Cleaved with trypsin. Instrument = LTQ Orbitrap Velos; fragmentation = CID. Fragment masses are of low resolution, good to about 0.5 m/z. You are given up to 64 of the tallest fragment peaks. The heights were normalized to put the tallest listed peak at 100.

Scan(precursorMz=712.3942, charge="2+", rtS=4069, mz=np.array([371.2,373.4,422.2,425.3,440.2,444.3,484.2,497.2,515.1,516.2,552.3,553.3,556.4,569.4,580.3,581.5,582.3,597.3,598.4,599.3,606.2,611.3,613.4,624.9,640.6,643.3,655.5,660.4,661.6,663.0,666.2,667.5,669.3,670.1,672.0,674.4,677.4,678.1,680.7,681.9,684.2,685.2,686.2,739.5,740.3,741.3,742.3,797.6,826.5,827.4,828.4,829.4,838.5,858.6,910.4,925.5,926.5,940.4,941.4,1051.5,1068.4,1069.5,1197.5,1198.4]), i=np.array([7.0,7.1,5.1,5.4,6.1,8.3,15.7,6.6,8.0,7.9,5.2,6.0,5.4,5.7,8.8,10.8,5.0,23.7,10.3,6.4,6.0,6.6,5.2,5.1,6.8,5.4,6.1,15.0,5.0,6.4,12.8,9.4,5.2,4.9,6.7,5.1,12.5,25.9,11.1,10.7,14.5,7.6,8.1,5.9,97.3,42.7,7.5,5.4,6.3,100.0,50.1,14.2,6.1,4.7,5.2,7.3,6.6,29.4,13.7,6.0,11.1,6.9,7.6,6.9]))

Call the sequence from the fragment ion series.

The precursor is at m/z 712.3942, its charge is 2+, and its neutral mass is 1422.774 Da.

y series (read from the C-terminus; start 19.018, water plus a proton):
y? 444.3: +425.3 = a gap (residues unknown)
y? 515.1: +70.8 = A
y? 643.3: +128.2 = K/Q
y? 740.3: +97.0 = P
y? 827.4: +87.1 = S
y? 940.4: +113.0 = L/I
y? 1068.4: +128.0 = K/Q
y? 1197.5: +129.1 = E
Gap between the last y ion and the whole peptide (MH+): 226.3 = a gap (could be E + P, or L/I + L/I, in either order)

With a proton (1.007) as the starting point, the b ladder from the N-terminus reads:
b? 484.2: +483.2 = a gap (residues unknown)
b? 597.3: +113.1 = L/I
b? 684.2: +86.9 = S

Putting the steps together: [226.3 Da]E(K/Q)LSP(K/Q)A[425.3 Da]. This is not a full sequence. Each L may be isoleucine.

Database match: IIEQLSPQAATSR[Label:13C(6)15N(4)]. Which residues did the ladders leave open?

II weighs 226.168, for the gap of 226.3.
ATSR[Label:13C(6)15N(4)] weighs 425.226, for the gap of 425.3.
Whole peptide: calculated 1422.771 Da, measured 1422.774.

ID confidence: 0.99
Identified fragments:
- y4, 444.3
- y5, 515.1
- y6, 643.3
- y7, 740.3
- y8, 827.4
- y9, 940.4
- y10, 1068.4
- y11, 1197.5
- b4, 484.2
- b5, 597.3
- b6, 684.2
- y5-H2O, 497.2
- b5-NH3, 580.3
- b6-H2O, 666.2
- a5, 569.4
- b5 13C, 598.4
- b6 13C, 685.2
- y7 13C, 741.3
- y8 13C, 828.4
- y9 13C, 941.4
- y10 13C, 1069.5
- y11 13C, 1198.4